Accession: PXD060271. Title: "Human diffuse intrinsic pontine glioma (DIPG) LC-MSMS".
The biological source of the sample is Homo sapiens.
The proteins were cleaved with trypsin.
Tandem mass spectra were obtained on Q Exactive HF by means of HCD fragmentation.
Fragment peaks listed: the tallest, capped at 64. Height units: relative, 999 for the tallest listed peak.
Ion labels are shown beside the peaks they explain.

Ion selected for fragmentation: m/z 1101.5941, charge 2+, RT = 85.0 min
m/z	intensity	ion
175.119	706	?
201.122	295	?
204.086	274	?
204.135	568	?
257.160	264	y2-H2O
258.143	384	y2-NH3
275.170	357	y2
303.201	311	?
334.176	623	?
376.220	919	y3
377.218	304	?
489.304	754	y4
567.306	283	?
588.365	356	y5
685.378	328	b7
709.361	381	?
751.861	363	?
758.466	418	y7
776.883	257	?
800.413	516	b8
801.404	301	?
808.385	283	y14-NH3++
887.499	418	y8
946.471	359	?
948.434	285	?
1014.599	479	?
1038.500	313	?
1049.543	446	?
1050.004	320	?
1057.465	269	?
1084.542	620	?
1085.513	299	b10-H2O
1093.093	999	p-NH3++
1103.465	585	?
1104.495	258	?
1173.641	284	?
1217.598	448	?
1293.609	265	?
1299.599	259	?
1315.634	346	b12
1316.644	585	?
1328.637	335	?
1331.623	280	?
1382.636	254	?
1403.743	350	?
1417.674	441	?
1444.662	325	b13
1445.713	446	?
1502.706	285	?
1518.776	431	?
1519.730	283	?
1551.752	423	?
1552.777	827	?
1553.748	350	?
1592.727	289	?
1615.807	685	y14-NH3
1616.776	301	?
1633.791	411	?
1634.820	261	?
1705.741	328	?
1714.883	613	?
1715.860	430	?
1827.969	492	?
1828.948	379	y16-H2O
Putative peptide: KLGGTIDDC[Carbamidomethyl]E[Methyl]LVEGLVLTQK [doubtful, 35%] / anything else [leaning, 65%]